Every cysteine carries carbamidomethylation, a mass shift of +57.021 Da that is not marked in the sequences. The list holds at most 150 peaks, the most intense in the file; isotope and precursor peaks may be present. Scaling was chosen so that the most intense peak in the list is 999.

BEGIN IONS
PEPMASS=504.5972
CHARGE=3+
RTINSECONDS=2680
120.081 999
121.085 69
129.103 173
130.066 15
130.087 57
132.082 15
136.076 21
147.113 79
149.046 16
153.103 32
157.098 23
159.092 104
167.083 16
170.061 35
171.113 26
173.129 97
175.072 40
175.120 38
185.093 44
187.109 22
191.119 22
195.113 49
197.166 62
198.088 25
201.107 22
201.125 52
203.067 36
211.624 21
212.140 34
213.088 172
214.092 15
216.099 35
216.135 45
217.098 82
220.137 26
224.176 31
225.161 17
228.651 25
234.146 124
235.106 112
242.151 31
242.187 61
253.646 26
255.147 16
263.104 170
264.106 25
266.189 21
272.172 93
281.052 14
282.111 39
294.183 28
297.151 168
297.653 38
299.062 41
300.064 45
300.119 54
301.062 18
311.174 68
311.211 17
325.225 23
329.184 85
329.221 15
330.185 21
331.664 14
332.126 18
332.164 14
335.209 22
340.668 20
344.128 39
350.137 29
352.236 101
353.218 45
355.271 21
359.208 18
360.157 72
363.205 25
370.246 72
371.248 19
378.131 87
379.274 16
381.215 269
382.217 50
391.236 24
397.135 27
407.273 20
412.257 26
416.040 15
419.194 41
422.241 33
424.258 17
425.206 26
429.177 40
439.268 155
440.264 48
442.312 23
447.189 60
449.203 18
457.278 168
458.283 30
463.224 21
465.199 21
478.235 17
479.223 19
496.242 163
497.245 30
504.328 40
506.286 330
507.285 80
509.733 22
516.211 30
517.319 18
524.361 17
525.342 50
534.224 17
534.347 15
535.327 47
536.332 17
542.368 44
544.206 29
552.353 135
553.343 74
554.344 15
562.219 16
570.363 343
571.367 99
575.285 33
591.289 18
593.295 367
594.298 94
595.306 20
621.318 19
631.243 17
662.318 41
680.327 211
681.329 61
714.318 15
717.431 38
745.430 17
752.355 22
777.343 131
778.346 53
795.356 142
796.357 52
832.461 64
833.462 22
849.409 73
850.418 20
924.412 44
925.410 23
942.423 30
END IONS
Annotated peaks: 120.081 (F immonium); 121.085 (F immonium 13C); 129.103 (y1-H2O); 130.087 (y1-NH3); 147.113 (y1); 157.098 (SP-CO internal); 167.083 (SP-H2O internal); 173.129 (SL-CO internal); 175.072 (DS-CO internal); 185.093 (SP internal); 198.088 (QS-H2O internal); 201.125 (SL internal); 203.067 (DS internal); 213.088 (PD internal); 214.092 (PD internal 13C); 216.099 (QS internal); 216.135 (y2-H2O); 217.098 (FS-H2O internal); 220.137 (b4-H2O^2); 224.176 (b2-H2O); 225.161 (b2-NH3); 234.146 (y2); 235.106 (FS internal); 242.151 (LQ internal); 242.187 (b2); 263.104 (FD internal); 264.106 (FD internal 13C); 282.111 (DSP-H2O internal); 297.151 (y5^2); 297.653 (y5^2 13C); 300.119 (DSP internal); 311.174 (LQS-H2O internal); 329.184 (LQS internal); 330.185 (LQS internal 13C); 331.664 (y6-H2O^2); 332.126 (FDS-H2O internal); 340.668 (y6^2); 350.137 (FDS internal); 352.236 (b3-H2O); 353.218 (b3-NH3); 360.157 (PDF internal); 363.205 (y3-H2O); 370.246 (b3); 371.248 (b3 13C); 381.215 (y3); 382.217 (y3 13C); 439.268 (b4-H2O); 447.189 (FDSP internal); 457.278 (b4); 458.283 (b4 13C); 478.235 (y4-H2O); 496.242 (y4); 497.245 (y4 13C); 542.368 (a5); 552.353 (b5-H2O); 570.363 (b5); 571.367 (b5 13C); 575.285 (y5-H2O); 593.295 (y5); 594.298 (y5 13C); 595.306 (y5 13C2); 662.318 (y6-H2O); 680.327 (y6); 681.329 (y6 13C); 717.431 (b6); 777.343 (y7-H2O); 778.346 (y7-H2O 13C); 795.356 (y7); 796.357 (y7 13C); 832.461 (b7); 833.462 (b7 13C); 924.412 (y8-H2O); 925.410 (y8-H2O 13C); 942.423 (y8)
Peptide matches:
1. KLQSLFDSPDFSK (prob. 99%)
Modified residues: none
Molecular formula: C69H106N16O22
Precursor error: +2.0 ppm
Bond coverage: 11 of 12
From protein: Pigment epithelium-derived factor (SERPINF1, P36955)

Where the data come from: Source species: Homo sapiens. Acquired with HCD fragmentation.